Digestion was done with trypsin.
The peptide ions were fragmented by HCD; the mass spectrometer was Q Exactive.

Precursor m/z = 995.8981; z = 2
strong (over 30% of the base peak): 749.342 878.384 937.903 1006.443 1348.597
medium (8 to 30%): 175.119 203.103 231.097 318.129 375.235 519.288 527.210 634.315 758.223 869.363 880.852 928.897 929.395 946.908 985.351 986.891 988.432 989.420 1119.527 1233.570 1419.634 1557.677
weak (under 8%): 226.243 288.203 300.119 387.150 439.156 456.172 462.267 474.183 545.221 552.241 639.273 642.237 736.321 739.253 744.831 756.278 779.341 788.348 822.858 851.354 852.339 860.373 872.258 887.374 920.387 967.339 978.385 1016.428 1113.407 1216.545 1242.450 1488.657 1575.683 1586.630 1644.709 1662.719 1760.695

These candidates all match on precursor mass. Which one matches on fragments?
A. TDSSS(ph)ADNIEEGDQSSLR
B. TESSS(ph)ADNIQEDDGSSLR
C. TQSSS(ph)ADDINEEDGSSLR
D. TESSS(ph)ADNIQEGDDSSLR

B, namely TESSS(ph)ADNIQEDDGSSLR. Matched b and y ions by option: 4 for A, 23 for B, 10 for C and 21 for D.

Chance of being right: 98%
Explained peaks: y1 (175.119), a2 (203.103), b2 (231.097), y2 (288.203), b3-18 (300.119), b3 (318.129), y3 (375.235), b4-18 (387.150), y4 (462.267), b5-98 (474.183), y5 (519.288), b6-98 (545.221), y6 (634.315), y14-98^2+ (744.831), y7 (749.342), b7 (758.223), y15-98^2+ (788.348), y8-18 (860.373), b8 (872.258), y8 (878.384), y16^2+ (880.852), b9-98 (887.374), precursor-98^2+ (946.908), b9-18 (967.339), b9 (985.351), precursor-18^2+ (986.891), y9-18 (988.432), y9-17 (989.420), y9 (1006.443), b10 (1113.407), y10 (1119.527), y11-17 (1216.545), y11 (1233.570), b11 (1242.450), y12 (1348.597), y13 (1419.634), y14-98 (1488.657), y15-98 (1575.683), y14 (1586.630), y16-98 (1662.719), y16 (1760.695)